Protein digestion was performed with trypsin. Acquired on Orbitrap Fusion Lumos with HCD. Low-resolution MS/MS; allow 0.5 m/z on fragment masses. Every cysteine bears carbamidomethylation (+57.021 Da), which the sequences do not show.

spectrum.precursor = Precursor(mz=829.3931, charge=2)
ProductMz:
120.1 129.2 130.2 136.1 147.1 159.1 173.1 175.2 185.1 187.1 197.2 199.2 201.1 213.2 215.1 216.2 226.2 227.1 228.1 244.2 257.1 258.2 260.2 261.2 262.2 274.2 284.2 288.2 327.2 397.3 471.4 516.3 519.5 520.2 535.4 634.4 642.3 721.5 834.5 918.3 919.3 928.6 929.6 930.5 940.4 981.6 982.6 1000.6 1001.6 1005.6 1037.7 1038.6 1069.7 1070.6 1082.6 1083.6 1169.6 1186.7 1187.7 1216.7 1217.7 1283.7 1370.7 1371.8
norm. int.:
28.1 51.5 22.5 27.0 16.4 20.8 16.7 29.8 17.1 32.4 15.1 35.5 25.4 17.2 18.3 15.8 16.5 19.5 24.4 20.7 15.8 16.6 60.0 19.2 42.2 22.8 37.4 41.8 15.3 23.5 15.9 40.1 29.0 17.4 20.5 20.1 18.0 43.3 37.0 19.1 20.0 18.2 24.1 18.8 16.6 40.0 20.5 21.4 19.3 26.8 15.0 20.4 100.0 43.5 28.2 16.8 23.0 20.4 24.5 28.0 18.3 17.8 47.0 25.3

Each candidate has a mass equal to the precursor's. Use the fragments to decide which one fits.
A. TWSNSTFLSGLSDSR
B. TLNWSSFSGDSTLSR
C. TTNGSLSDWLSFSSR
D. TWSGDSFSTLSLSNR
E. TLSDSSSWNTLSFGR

A, which is TWSNSTFLSGLSDSR.

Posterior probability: 0.99
What each peak is:
m/z 175.2: y(1)
m/z 262.2: y(2)
m/z 634.4: y(6)
m/z 721.5: y(7)
m/z 834.5: y(8)
m/z 981.6: y(9)
m/z 1082.6: y(10)
m/z 1169.6: y(11)
m/z 1283.7: y(12)
m/z 1370.7: y(13)
m/z 288.2: b(2)
m/z 244.2: y(2)-H2O
m/z 260.2: a(2)
m/z 120.1: immonium F
m/z 159.1: immonium W
m/z 982.6: y(9) iso1
m/z 1083.6: y(10) iso1
m/z 1371.8: y(13) iso1